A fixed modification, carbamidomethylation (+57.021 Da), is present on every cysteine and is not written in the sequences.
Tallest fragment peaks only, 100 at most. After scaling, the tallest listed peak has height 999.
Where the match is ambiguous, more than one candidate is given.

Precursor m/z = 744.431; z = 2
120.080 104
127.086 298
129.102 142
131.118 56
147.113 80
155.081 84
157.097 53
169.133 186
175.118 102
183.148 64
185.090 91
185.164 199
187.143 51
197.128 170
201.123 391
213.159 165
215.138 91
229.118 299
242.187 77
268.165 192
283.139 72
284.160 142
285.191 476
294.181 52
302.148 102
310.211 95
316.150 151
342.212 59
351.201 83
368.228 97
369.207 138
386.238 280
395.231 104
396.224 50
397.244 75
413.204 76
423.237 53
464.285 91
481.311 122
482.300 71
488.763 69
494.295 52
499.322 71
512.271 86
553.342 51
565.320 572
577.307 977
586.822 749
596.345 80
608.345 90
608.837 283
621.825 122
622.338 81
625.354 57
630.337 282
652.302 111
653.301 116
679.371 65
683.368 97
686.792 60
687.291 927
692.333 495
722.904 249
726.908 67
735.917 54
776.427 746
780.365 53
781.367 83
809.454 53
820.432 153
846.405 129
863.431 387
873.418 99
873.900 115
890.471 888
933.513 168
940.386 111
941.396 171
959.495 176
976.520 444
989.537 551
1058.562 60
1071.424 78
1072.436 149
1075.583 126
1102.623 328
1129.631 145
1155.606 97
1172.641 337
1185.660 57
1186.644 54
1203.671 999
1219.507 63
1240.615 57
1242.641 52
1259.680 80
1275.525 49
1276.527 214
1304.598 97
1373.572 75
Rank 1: LK(carb)TLVNPANVTFK
Confidence: 0.90
Runners-up: none in contention
Mods: carbamylation on K2 | Chemical formula: C68H114N18O19 | Calculated mass: 1486.8508 Da | From protein: Acyl-protein thioesterase 1 (LYPLA1, O75608) | Location: 189-201 | Taxon: Homo sapiens | Precursor neutral mass: 1486.847 Da
Peak assignments:
120.080,imm. F
129.102,y1-H2O
147.113,y1
268.165,b2-NH3
283.139,NPA internal
285.191,b2
294.181,y2
368.228,b3-H2O
369.207,b3-NH3
386.238,b3
395.231,y3
481.311,b4-H2O
482.300,b4-NH3
494.295,y4
499.322,b4
608.345,y5
679.371,y6
735.917,precursor-NH3++
776.427,y7
890.471,y8
989.537,y9
1102.623,y10
1185.660,y11-H2O
1186.644,y11-NH3
1203.671,y11

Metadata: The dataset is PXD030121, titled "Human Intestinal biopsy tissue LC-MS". Sampled organism(s): Homo sapiens. Sample details: material: colon biopsy tissue; clinical group: severe ulcerative colitis; treatment: none (no infliximab history). Proteolytic enzyme: trypsin. Spectra from Orbitrap Exploris 480, fragmentation method HCD.